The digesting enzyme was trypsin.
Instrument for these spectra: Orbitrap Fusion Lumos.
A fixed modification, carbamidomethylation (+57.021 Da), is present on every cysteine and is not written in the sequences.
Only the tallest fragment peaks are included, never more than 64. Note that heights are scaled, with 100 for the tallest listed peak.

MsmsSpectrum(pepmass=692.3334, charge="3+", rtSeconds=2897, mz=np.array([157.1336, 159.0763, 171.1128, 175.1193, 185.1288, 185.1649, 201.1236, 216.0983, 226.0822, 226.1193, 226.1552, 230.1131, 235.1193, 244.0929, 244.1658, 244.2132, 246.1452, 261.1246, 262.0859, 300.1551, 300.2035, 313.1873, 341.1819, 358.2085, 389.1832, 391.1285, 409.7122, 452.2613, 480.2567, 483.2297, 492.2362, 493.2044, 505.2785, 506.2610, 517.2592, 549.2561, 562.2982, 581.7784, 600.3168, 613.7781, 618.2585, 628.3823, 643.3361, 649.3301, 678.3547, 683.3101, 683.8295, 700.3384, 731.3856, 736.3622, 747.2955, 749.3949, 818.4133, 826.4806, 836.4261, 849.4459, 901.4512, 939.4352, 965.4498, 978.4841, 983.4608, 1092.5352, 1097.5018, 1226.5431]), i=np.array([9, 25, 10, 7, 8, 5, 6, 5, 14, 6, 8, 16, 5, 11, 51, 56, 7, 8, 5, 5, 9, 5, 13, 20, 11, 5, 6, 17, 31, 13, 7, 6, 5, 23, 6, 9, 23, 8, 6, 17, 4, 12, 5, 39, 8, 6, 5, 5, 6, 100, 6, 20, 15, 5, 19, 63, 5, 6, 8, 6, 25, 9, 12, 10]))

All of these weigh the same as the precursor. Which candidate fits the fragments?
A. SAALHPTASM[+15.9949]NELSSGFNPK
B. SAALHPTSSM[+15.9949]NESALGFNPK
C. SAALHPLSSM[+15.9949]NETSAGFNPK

Answer A: SAALHPTASM[+15.9949]NELSSGFNPK.

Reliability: 0.99
Peak annotations: 244.1658: y2, 358.2085: y3, 505.2785: y4, 562.2982: y5, 649.3301: y6, 736.3622: y7, 849.4459: y8, 978.4841: y9, 1092.5352: y10, 159.0763: b2, 230.1131: b3, 480.2567: b5, 678.3547: b7, 749.3949: b8, 836.4261: b9, 983.4608: b10, 492.2362: b10(2+), 1097.5018: b11, 549.2561: b11(2+), 1226.5431: b12, 613.7781: b12(2+), 226.1552: y2-H2O, 341.1819: y3-NH3, 731.3856: b8-H2O, 818.4133: b9-H2O, 409.7122: b9-H2O(2+), 965.4498: b10-H2O, 483.2297: b10-H2O(2+), 452.2613: a5, 157.1336: int(AL-CO), 185.1288: int(AL), 201.1236: int(LS), 216.0983: int(NE-CO), 226.0822: int(NE-H2O), 235.1193: int(HP), 244.0929: int(NE), 262.0859: int(M[+15.9949]N), 391.1285: int(M[+15.9949]NE), 618.2585: int(PTASM[+15.9949]N)